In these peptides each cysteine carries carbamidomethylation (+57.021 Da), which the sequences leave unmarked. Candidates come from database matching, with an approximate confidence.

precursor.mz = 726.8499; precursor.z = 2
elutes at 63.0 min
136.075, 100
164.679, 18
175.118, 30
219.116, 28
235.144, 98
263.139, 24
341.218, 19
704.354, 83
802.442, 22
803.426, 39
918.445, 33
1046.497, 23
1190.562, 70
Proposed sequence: VYGSGADVSAEIER, high
Modified residues: none
Calculated mass: 1451.6892 Da
Mass error: -2.7 ppm
Matched intensity: 85%
Bond coverage: 6 of 13
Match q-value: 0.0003
Species: Chlamydomonas reinhardtii
Residues the ladder does not order: V1-Y2, G3-S4, G5-A6, S9-E13
Peak labels: 175.118 -> y1 | 704.354 -> y6 | 803.426 -> y7 | 918.445 -> y8 | 1046.497 -> y10 | 1190.562 -> y12 | 263.139 -> b2 | 235.144 -> a2 | 136.075 -> immonium Y

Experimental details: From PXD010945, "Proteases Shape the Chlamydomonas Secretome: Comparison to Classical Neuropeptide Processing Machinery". Taxonomy: Chlamydomonas reinhardtii. Conditions of this sample: material: soluble secretome of mating gametes; extract: SDS-PAGE gel slice, tryptic digest. The sample was digested using trypsin. Note that the instrument was Orbitrap Fusion.